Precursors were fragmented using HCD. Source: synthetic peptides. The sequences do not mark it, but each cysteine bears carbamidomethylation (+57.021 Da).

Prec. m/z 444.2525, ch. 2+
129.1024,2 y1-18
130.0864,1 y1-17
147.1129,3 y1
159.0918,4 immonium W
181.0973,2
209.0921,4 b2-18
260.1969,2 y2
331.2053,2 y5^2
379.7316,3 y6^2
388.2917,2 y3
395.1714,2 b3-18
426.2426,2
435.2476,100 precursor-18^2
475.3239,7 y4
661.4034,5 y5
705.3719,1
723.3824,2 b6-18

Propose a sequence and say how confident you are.
- EPWSKLK (confident, 99%)

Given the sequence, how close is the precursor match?
Referenced to the computed m/z of 444.2529, the error is -0.9 ppm.

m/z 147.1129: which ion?
The ion at m/z 147.1129 is y1, corresponding to the last residue (K), charge 1+.

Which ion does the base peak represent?
m/z 435.2476 = precursor-18^2; the whole peptide after loss of water.